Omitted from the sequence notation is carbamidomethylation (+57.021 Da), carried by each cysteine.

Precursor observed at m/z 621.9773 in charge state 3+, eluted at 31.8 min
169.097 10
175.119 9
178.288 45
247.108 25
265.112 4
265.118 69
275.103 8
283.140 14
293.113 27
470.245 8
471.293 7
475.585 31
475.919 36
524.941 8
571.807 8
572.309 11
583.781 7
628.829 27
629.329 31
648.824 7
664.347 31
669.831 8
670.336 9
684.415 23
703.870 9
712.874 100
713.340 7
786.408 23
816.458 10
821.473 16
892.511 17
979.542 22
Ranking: {"EYFPANYSAHGRPNIK": "99%"}
Modified residues: none
Molecular formula: C85H122N24O24
Calculated monoisotopic mass: 1862.9064 Da
Error: +2.0 ppm
Intensity explained: 78%
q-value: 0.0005
Order not fixed by the main ion series: E1-Y2, G11-R12, P13-K16
Assigned peaks:
y_4: 471.293
y_6: 684.415
y_7: 821.473
y_8: 892.511
y_9: 979.542
y_10++: 571.807
y_11++: 628.829
y_12++: 664.347
y_13++: 712.874
y_13+++: 475.585
y_14++: 786.408
b_2: 293.113
y_13-H2O++: 703.870
b_2-H2O: 275.103
a_2: 265.118
int PA: 169.097
int PAN: 283.140
y_13+++ M+1: 475.919
y_10++ M+1: 572.309
y_11++ M+1: 629.329

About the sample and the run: The sample was taken from Escherichia coli. Conditions of this sample: run type: fraction series; strain: K12; material: affinity pull-down eluate from cell lysate; genotype: SPA-tagged rpoB; treatment: anti-FLAG pull-down, bait RpoB; extract: sulfo-SDA crosslinked tryptic peptides, peptide size exclusion fraction; fraction: SEC fraction 10. The peptides come from proteins digested with trypsin. Tandem mass spectra were obtained on Orbitrap Fusion Lumos.